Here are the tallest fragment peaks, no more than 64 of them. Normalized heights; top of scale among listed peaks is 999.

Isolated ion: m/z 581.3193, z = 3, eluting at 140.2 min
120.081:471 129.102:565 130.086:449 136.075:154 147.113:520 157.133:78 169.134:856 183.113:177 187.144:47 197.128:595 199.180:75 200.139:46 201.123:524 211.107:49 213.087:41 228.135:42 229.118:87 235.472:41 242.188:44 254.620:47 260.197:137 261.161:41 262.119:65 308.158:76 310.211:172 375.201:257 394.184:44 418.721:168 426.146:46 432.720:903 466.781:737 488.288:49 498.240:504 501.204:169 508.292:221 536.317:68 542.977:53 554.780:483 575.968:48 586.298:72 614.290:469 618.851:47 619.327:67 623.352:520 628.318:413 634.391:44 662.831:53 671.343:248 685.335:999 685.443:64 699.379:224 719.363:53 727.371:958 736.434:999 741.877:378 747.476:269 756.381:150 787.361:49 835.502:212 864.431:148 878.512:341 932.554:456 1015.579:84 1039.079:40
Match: DRDNLLHMLFNLIK
Reliability: very strong
Could also be: nothing close
Mods: none
Chemical formula: C78H128N22O21S
Calculated monoisotopic mass: 1740.9345 Da
Explained intensity: 57%
Backbone bonds with an ion: 11 of 13
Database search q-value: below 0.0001
From protein: LisH domain-containing protein (NEMVEDRAFT_v1g128004, A7SQW5)
Taxon: Nematostella vectensis
Residues whose order the peaks leave open: R2-N4
Annotated peaks: 120.081: imm. F, 129.102: y1-H2O, 130.086: y1-NH3, 147.113: y1, 187.144: y3^2+, 200.139: NL-CO internal, 228.135: NL internal, 242.188: y2-H2O, 260.197: y2, 261.161: LF internal, 262.119: FN internal, 375.201: LFN internal, 432.720: b7^2+, 488.288: LFNL internal, 498.240: b8^2+, 501.204: b4, 508.292: y8^2+, 542.977: y13^3+, 554.780: b9^2+, 586.298: a5, 614.290: b5, 628.318: b10^2+, 634.391: y5, 685.335: b11^2+, 699.379: a6, 727.371: b6, 741.877: b12^2+, 747.476: y6, 864.431: b7, 878.512: y7, 1015.579: y8

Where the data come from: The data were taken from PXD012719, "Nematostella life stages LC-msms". This sample is of Nematostella vectensis origin. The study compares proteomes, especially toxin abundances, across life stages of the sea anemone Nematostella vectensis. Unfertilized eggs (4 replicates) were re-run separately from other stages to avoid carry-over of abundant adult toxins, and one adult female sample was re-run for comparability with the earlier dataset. Proteins were subjected to digestion with trypsin. Instrument = Q Exactive; fragmentation = HCD.